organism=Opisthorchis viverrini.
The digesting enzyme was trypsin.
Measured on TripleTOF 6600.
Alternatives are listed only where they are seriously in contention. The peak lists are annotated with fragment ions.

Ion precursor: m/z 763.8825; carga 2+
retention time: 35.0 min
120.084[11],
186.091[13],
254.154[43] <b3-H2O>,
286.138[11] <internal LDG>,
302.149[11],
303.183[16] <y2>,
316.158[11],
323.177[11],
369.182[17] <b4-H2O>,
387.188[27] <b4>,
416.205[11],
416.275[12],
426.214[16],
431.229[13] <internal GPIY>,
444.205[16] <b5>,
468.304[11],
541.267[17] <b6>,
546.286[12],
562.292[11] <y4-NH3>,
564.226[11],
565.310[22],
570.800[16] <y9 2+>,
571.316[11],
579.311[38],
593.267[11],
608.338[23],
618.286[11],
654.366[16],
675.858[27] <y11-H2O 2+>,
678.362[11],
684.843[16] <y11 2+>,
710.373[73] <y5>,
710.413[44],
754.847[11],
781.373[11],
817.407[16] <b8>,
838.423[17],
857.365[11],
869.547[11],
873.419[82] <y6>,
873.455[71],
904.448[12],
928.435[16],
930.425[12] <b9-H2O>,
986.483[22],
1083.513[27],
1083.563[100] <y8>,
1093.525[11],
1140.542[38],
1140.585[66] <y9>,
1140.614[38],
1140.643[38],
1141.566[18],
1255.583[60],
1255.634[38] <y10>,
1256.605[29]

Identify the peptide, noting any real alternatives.
  ASLDGPIYMYLQR, 99%

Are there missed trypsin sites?
No missed cleavages.

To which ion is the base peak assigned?
m/z: 1083.563 | Ion: y8 | Description: the last 8 residues (PIYMYLQR), charge 1+

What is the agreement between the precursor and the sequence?
The calculated value is m/z 763.8872, and the resulting error is -6.2 ppm.

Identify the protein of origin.
Trematode PH-like domain-containing protein (T265_08367, A0A074Z9A9), residues 277 to 289.